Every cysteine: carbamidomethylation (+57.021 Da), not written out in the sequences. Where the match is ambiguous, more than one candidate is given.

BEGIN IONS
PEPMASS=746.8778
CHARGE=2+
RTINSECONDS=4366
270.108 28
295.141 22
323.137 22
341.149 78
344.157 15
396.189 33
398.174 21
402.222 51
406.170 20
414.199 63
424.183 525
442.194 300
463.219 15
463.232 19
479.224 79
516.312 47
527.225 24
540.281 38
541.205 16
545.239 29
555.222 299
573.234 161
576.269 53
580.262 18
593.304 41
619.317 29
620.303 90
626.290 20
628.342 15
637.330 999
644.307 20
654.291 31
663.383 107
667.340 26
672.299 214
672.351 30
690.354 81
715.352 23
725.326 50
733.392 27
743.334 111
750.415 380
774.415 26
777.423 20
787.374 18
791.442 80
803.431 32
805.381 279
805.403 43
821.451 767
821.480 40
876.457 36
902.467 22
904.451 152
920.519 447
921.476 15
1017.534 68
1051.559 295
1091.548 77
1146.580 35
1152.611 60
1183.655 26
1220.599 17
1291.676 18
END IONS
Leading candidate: [-17.0265]-QASATMVALPYTTR
Chance of being right: 99%
Mods: cyclisation to pyroglutamate on the N-terminus; Formula: C65H105N17O21S; Mass error: +1.3 ppm; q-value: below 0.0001; Order not fixed by the main ion series: Q1-S3, Y11-R14
Identified fragments:
y4	540.281
y5	637.330
y6	750.415
y7	821.451
y8	920.519
y9	1051.559
y10	1152.611
b3	270.108
b4	341.149
b5	442.194
b6	573.234
b7	672.299
b8	743.334
y5-H2O	619.317
y5-NH3	620.303
y6-NH3	733.392
y7-H2O	803.431
y7-H2O^2	402.222
b4-H2O	323.137
b5-H2O	424.183
b6-H2O	555.222
b7-H2O	654.291
b8-H2O	725.326
a5	414.199
a6	545.239
a7	644.307
internal PYTT	463.219

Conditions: Proteolysis: trypsin. Run on timsTOF Pro.